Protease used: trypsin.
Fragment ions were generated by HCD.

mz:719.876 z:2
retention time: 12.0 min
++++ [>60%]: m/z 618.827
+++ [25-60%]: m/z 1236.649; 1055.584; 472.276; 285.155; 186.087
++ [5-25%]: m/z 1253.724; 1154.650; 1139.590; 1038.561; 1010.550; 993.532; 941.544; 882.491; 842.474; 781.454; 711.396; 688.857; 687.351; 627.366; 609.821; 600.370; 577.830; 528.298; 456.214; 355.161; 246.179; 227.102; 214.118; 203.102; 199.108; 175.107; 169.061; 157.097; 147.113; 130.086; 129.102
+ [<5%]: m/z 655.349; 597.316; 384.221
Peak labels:
  147.113 y1
  882.491 y7
  1010.550 y8
  1139.590 y9
  1236.649 y10
  618.827 y10²⁺
  203.102 b2
  129.102 y1-H2O
  130.086 y1-NH3
  600.370 y5-H2O
  993.532 y8-NH3
  609.821 y10-H2O²⁺
  175.107 a2
  355.161 internal PEQ
Leading candidate: TTPEQTYELTKK (prob. 0.99)
Formula: C63H103N15O23 | Intensity explained: 43% | Cleavages seen: 5 of 11 | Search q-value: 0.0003 | Order taken from the database: T6-K11
Another precursor seems to contribute: GQVVNVNQKPEVK/2 at m/z 719.91, with b2 186.087, y2 246.179, b3 285.155, b4 384.221, y4 472.276, y7 842.474, y8 941.544, y9 1055.584, y10 1154.650, y11 1253.724